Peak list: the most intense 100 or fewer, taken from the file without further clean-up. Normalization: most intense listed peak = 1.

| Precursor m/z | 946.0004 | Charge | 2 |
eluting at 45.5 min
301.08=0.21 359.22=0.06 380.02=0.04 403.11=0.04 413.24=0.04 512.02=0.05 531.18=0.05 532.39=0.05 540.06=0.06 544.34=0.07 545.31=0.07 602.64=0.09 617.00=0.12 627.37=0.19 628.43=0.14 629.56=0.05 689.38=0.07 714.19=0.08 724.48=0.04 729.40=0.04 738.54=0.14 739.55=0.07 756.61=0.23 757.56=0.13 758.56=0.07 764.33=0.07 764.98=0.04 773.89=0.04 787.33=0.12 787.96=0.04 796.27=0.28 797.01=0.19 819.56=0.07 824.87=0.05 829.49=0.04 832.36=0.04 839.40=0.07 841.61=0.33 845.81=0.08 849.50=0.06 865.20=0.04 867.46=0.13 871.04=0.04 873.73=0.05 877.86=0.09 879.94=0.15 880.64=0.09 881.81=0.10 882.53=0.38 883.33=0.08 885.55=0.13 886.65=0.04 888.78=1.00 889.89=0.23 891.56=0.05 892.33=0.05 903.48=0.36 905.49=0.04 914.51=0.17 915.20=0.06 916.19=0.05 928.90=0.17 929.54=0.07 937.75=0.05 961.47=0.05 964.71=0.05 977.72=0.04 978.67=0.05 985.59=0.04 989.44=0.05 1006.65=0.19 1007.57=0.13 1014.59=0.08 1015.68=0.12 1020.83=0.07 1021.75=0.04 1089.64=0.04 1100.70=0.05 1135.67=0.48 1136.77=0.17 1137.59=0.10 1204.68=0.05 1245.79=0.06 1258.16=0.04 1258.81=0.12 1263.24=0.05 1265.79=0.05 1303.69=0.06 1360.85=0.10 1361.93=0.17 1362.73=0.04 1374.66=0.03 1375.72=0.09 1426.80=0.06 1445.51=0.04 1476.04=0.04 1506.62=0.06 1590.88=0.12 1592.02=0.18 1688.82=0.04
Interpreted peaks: y(4)-NH3 at 413.24 | b(10)(2+) at 617.00 | b(5) at 627.37 | y(7)-H2O at 738.54 | y(7) at 756.61 | y(7) M+1 at 757.56 | b(6) at 764.33 | b(13)(2+) at 796.27 | a(7) at 849.50 | y(8)-H2O at 867.46 | y(8) at 885.55 | y(8) M+1 at 886.65 | y(15)(2+) at 888.78 | b(8) at 1006.65 | b(8) M+1 at 1007.57 | y(9) at 1014.59 | b(9) at 1135.67 | b(9) M+1 at 1136.77 | a(10) at 1204.68 | b(11) at 1360.85 | y(12)-H2O at 1375.72 | b(13) at 1590.88
Hits:
* DIRIEHIEEPKTEPGK (prob. 99%)
Chemical formula: C82H135N23O28
Mass error: +0.8 ppm
Intensity explained: 38%
Bonds covered: 9 of 15
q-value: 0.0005
Precursor neutral mass: 1889.986 Da

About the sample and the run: Material from Bacillus subtilis subsp. subtilis str. 168 was analysed. Experimental condition: strain: 168 trp+; material: cells; extract: Lys-C digest; method: LTQ Orbitrap Elite, CID. MS/MS fragmentation: CID. Fragment m/z values are accurate only to about 0.5.